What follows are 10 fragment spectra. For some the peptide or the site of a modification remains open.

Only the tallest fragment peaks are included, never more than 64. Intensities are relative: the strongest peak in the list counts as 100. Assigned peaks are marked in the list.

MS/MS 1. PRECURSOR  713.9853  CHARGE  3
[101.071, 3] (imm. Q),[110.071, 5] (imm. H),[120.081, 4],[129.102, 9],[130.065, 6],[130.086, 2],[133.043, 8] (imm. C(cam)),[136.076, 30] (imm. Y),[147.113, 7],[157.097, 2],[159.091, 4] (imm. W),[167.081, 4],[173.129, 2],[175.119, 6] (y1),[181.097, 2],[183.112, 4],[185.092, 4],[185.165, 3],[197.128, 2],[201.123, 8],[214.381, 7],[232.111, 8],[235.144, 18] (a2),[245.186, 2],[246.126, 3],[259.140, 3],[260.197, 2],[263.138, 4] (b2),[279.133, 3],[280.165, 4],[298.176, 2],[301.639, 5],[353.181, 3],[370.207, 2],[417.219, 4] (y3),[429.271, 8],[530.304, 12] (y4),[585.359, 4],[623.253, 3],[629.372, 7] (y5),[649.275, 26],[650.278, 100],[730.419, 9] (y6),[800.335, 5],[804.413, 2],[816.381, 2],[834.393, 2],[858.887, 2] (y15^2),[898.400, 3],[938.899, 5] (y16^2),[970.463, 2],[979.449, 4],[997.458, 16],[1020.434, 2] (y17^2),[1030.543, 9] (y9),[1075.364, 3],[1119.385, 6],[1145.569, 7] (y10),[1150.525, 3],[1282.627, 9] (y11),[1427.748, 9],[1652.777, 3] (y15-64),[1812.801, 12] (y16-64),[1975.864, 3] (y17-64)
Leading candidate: VYC(cam)DM(ox)ATHDGGWTVIQNR picked at isotope +1 (almost certain)
Calculated mass: 2137.9310 Da | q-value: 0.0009

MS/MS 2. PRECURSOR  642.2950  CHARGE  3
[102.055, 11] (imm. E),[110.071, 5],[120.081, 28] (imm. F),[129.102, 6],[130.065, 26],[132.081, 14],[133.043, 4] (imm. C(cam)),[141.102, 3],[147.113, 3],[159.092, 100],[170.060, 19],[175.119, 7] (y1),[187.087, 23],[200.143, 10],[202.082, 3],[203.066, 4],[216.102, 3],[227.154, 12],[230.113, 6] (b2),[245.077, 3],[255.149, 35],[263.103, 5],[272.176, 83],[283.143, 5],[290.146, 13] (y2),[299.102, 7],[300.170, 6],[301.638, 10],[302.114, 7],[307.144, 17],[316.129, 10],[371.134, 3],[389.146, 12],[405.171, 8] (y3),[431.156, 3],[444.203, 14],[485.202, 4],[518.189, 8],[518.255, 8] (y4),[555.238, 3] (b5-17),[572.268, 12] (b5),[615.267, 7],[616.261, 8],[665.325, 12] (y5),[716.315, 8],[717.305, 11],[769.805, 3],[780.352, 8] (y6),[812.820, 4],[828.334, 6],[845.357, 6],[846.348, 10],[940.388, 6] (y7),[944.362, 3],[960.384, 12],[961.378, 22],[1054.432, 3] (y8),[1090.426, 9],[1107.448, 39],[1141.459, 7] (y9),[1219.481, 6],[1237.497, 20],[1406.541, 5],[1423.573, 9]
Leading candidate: TQENVVLSNC(cam)N(deam)FLDDR (almost certain)
Calculated mass: 1923.8633 Da | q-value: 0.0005

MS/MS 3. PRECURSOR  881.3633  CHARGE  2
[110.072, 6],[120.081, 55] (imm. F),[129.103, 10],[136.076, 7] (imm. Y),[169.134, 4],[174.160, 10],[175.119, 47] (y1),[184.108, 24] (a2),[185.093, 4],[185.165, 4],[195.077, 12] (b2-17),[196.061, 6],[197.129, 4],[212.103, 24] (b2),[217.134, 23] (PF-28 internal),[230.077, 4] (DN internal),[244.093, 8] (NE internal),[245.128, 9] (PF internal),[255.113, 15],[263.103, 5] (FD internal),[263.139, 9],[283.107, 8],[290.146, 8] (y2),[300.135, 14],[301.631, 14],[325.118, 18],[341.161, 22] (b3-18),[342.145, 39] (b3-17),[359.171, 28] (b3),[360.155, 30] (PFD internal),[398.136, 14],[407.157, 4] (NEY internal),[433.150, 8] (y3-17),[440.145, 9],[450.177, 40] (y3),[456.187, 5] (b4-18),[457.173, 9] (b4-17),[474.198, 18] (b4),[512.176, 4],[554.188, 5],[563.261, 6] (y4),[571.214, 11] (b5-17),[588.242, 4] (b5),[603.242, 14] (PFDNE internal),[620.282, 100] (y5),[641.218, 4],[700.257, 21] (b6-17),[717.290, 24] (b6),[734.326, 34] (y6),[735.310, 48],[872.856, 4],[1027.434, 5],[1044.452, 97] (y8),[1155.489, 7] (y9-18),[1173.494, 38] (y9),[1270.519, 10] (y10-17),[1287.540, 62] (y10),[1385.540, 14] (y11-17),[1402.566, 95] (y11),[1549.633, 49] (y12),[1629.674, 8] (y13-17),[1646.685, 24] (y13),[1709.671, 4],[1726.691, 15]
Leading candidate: NPFDNEYFNGIC(cam)DR picked at isotope +1 (highly likely)
Calculated mass: 1759.7260 Da | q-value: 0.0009

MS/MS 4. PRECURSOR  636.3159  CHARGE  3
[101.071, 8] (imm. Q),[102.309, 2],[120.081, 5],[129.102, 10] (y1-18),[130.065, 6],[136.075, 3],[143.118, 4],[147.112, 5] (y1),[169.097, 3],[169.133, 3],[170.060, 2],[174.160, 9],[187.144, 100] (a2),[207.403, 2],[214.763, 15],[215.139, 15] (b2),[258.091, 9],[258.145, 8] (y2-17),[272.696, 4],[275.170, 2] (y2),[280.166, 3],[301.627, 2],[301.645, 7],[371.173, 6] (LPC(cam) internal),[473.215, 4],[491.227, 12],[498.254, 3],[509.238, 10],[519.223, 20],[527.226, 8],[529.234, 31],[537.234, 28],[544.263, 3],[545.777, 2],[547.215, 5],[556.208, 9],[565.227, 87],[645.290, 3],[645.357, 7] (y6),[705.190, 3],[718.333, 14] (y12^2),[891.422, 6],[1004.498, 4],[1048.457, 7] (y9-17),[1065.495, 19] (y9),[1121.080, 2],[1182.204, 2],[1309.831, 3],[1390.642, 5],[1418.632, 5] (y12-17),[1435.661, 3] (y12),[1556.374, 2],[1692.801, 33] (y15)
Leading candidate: TISGLPC(cam)LPWDSPSVQK + a sodium ion in place of a proton (+21.982 Da) (site open) (about even)

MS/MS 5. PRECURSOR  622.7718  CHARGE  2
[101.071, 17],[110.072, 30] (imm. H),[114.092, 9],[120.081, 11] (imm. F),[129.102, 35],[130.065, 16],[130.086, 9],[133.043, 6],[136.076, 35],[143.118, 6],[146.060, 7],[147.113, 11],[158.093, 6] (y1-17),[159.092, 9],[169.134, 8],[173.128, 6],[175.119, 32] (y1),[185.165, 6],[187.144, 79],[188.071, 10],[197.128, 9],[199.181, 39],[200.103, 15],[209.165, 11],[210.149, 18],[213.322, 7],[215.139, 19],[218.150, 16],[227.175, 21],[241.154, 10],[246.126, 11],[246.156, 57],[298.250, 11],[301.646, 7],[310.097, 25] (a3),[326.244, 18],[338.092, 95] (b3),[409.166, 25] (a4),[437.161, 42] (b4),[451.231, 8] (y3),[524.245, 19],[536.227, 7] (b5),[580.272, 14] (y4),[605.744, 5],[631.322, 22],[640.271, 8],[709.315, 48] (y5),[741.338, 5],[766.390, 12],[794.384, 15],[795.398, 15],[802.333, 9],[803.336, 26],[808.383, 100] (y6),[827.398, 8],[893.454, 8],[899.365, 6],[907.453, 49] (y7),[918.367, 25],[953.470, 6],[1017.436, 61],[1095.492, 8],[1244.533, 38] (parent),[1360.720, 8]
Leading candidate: C(pyrocam)GHVVEEFER (more likely than not)

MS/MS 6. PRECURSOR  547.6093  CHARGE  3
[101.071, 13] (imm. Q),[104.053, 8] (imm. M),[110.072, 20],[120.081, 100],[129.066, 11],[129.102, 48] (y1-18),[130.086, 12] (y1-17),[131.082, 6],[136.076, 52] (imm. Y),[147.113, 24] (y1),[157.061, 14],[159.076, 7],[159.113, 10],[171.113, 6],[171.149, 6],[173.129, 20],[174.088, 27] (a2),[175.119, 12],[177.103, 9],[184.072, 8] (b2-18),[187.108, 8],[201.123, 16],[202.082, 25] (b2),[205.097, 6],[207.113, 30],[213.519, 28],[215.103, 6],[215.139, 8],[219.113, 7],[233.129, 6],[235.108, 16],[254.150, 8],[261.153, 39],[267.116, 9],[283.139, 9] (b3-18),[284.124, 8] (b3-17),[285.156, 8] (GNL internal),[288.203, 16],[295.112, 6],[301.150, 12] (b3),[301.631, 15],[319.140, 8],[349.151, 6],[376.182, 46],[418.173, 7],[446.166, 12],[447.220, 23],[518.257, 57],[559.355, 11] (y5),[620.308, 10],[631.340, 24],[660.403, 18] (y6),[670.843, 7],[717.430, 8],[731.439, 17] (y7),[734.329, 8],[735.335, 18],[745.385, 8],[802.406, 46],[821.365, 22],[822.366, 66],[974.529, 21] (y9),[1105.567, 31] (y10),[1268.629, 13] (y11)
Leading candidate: NSVAYMDQATGNLKK picked at isotope +1 (almost certain)
Calculated mass: 1638.8036 Da | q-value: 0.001

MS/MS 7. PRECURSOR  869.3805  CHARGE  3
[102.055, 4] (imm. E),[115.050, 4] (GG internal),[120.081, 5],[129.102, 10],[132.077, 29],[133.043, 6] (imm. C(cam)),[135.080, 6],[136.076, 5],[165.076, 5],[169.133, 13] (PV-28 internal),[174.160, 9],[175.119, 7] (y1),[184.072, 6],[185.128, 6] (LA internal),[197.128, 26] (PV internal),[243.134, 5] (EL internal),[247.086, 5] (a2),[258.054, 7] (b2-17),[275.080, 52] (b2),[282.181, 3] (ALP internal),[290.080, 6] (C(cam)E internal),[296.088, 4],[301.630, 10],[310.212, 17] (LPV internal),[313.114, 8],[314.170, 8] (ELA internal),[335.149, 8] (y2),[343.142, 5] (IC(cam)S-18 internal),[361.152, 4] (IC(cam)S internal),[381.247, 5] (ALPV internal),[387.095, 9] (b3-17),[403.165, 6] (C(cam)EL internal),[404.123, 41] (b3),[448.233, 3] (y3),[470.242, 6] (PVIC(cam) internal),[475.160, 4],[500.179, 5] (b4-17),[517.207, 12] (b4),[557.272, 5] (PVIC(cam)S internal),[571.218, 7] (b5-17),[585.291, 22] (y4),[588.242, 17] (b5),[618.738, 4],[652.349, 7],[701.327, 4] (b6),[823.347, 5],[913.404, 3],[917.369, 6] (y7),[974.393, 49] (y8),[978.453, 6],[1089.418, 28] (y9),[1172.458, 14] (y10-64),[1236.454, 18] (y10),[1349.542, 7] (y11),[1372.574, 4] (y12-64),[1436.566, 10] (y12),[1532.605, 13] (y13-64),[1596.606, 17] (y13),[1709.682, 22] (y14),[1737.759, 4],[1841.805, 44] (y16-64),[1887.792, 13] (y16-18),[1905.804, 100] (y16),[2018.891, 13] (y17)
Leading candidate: NC(cam)ELALPVIC(cam)SIM(ox)N(deam)GGC(cam)DHLC(cam)R (almost certain)
Calculated mass: 2605.1216 Da | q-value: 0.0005

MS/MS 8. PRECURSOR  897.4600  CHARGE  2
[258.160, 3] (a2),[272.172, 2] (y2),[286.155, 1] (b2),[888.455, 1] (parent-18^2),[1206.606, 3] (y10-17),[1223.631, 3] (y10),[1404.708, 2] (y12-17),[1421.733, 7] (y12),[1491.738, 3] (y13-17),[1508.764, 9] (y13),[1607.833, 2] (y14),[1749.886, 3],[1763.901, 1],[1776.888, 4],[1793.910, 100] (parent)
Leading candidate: WVSPTPVENC(cam)PVRPR (highly likely)
Calculated mass: 1792.9043 Da | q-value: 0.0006

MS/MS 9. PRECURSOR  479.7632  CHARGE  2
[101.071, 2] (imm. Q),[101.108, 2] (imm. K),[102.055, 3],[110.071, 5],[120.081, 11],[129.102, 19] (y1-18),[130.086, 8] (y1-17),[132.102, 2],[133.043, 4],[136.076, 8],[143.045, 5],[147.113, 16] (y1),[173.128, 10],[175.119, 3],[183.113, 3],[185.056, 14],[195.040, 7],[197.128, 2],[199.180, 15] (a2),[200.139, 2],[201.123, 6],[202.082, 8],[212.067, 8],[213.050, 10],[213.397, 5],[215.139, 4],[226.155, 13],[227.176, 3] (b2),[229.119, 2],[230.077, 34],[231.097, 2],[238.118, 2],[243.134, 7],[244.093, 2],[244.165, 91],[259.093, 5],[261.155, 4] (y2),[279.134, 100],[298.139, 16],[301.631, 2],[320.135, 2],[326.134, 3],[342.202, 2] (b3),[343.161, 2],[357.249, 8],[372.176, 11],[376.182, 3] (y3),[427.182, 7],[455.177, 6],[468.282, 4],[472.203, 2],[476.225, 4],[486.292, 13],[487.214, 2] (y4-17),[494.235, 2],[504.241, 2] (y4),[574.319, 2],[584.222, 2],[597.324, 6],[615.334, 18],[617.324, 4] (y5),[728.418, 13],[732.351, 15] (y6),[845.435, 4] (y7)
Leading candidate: LLDLQN(deam)NK (more likely than not) / LLDLQNN(deam)K (less likely)

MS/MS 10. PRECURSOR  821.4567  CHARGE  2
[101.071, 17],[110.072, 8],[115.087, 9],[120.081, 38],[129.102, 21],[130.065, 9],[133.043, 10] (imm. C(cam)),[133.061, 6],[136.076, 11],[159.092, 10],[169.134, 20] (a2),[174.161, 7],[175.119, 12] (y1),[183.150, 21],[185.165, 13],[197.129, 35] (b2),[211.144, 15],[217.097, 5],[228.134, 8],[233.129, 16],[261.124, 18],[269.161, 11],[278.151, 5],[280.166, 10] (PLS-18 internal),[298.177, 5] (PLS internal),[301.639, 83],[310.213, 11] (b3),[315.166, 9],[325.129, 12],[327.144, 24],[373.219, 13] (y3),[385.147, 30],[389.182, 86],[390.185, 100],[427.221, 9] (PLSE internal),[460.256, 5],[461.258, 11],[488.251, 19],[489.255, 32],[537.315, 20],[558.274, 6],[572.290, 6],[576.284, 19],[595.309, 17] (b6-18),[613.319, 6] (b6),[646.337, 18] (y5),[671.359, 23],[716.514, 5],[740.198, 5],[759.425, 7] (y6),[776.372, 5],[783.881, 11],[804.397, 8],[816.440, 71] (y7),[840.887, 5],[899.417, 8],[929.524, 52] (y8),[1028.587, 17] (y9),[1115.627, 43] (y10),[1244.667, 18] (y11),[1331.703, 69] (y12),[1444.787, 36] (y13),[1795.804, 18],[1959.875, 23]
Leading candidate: VPLSESVLGIC(cam)LPTR picked at isotope +1 (almost certain)
Calculated mass: 1639.8967 Da | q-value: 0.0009 | From protein: MBL associated serine protease 2 S homeolog isoform X1 (masp2.S, A0A1L8FF99)

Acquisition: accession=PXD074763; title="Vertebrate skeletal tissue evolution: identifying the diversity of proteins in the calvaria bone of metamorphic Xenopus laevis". The sample analysed here came from Xenopus laevis. The digesting enzyme was trypsin. Data were collected on Q Exactive HF-X. These are deconvoluted peaks, so an ion of higher charge, the precursor included, can appear at its 1+ m/z.